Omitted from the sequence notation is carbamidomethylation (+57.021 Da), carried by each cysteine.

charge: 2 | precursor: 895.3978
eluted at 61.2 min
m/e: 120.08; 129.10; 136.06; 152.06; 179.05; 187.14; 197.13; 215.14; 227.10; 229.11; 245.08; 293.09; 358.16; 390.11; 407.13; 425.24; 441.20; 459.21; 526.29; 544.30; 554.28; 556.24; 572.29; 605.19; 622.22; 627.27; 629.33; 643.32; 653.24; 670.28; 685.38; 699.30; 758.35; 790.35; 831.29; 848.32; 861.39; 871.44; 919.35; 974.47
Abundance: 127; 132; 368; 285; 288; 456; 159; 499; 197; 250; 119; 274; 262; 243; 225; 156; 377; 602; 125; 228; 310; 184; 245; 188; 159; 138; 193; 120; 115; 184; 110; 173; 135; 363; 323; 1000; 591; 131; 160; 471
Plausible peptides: {"TLEDILADAPESQNNC": 0.99}
PTMs: only the fixed ones
Theoretical neutral mass: 1788.7836 Da
Matched intensity: 65%
Bonds covered: 10 of 15
Protein match: Stimulator of interferon genes protein (STING1, Q86WV6)
Protein positions: 294-309
Organism: Homo sapiens
Peak labels: 179.05 (y1) | 293.09 (y2) | 407.13 (y3) | 622.22 (y5) | 848.32 (y7) | 919.35 (y8) | 215.14 (b2) | 459.21 (b4) | 572.29 (b5) | 685.38 (b6) | 871.44 (b8) | 390.11 (y3-NH3) | 605.19 (y5-NH3) | 831.29 (y7-NH3) | 197.13 (b2-H2O) | 441.20 (b4-H2O) | 554.28 (b5-H2O) | 187.14 (a2) | 544.30 (a5) | 227.10 (int(PE)) | 245.08 (int(ED)) | 358.16 (int(LED)) | 556.24 (int(PESQN)) | 670.28 (int(PESQNN))

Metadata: The sample is from Homo sapiens. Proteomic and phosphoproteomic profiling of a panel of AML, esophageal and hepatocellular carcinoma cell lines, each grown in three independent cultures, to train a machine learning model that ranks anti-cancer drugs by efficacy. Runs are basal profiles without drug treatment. Sample conditions: material: cancer cell line. The peptides come from proteins digested with trypsin. Spectrometer: Q Exactive Plus.